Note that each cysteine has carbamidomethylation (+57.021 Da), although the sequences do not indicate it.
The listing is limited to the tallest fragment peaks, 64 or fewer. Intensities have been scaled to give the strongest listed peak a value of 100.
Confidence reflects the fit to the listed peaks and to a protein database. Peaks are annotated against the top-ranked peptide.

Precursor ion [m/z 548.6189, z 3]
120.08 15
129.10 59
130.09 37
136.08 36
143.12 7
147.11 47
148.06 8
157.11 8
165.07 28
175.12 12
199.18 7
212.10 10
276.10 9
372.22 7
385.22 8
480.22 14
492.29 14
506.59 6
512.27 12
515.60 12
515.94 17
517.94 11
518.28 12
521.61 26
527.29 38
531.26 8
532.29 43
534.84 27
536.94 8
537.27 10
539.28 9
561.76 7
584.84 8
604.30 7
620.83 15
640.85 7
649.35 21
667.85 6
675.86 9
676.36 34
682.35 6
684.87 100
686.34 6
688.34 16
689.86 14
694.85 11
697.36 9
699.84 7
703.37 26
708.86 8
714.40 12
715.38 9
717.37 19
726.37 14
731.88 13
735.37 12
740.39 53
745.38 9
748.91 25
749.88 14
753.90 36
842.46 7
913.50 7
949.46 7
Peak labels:
- 129.10: y1-H2O
- 130.09: y1-NH3
- 147.11: y1
- 212.10: b2-CH4SO
- 276.10: b2
- 372.22: y4
- 385.22: int. ERV
- 527.29: parent-CH4SO+++
- 584.84: y10++
- 640.85: y11-NH3++
- 649.35: y11++
- 676.36: y12-NH3++
- 684.87: y12++
- 714.40: y6
- 740.39: y13-NH3++
- 748.91: y13++
- 842.46: y7
- 913.50: y8
Best match: M(+15.99)QAERVAQWRGPAK
Assignment confidence: firm
Chemical formula: C70H114N24O20S
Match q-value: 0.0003
Observed mass: 1642.835 Da
Residues whose order the peaks leave open: R5-V6, W9-R10, G11-A13

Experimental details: The sample: organism: Homo sapiens; material: dental calculus (archaeological). Proteins were digested with trypsin. Fragmentation: HCD; instrument: Q Exactive Plus.